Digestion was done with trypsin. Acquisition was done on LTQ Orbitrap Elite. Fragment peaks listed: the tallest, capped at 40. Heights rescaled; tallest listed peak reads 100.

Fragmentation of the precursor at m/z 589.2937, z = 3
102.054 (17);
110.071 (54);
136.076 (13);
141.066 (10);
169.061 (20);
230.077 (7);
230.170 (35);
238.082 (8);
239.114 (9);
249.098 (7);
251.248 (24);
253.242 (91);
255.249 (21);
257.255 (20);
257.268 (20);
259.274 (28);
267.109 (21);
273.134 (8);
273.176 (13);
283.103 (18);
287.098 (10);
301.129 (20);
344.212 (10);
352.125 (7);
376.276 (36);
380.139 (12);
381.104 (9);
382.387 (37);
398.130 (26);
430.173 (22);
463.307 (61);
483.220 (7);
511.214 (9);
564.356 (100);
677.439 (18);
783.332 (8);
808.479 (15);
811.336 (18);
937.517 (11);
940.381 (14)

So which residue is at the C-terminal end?
That is lysine (K).

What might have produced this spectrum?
{"EGNDLYHEMITSK(+229.16)": "firm, 99%"}

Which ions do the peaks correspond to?
102.054 [a1], 110.071 [immonium H], 136.076 [immonium Y], 169.061 [b2-H2O], 230.077 [ND internal], 230.170 [cleaved tag], 239.114 [HE-CO internal], 249.098 [HE-H2O internal], 267.109 [HE internal], 273.134 [YH-CO internal], 283.103 [b3-H2O], 287.098 [GND internal], 301.129 [YH internal], 376.276 [y1], 398.130 [b4-H2O], 430.173 [YHE internal], 463.307 [y2], 511.214 [b5-H2O], 564.356 [y3], 677.439 [y4], 808.479 [y5], 811.336 [b7-H2O], 937.517 [y6], 940.381 [b8-H2O]

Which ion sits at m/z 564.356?
Assignment for m/z 564.356: y3, i.e. the last 3 residues (TSK), charge 1+.

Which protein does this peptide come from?
ATP synthase subunit beta (MGAL_10B034457, A0A8B6H7T7), residues 268 to 280.

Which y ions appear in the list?
y1, y2, y3, y4, y5 and y6.

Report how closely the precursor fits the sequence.
That is an error of +2.1 ppm, since the calculated m/z is 589.2925.